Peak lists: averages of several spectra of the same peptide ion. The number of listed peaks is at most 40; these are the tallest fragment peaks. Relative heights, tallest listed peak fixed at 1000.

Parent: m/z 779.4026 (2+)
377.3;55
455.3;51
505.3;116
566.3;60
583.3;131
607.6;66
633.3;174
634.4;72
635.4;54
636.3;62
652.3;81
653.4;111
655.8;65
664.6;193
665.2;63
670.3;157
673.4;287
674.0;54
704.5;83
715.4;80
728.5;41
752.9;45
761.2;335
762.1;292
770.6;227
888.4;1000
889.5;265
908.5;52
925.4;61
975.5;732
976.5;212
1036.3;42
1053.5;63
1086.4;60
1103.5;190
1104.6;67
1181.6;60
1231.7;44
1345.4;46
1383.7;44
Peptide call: IVNQQSPSAQQTTR
Confidence: confident
Runners-up: nothing close
Modified residues: none | Organism: Schizosaccharomyces pombe | Order not fixed by the main ion series: I1-V2, P7-S8
Explained peaks: {"377.3": "y3", "455.3": "b4", "505.3": "y4", "566.3": "b5-NH3", "583.3": "b5", "633.3": "y5", "634.4": "y5 M+1", "652.3": "b6-H2O", "653.4": "b6-NH3", "670.3": "b6", "673.4": "y12++", "704.5": "y6", "770.6": "p-H2O++", "888.4": "y8", "889.5": "y8 M+1", "908.5": "b9-NH3", "925.4": "b9", "975.5": "y9", "976.5": "y9 M+1", "1053.5": "b10", "1086.4": "y10-NH3", "1103.5": "y10", "1104.6": "y10 M+1", "1181.6": "b11", "1231.7": "y11", "1383.7": "b13"}

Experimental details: Species sampled: Schizosaccharomyces pombe. Note that fragmentation was by CID. MS2 resolution: low (0.5 m/z tolerance).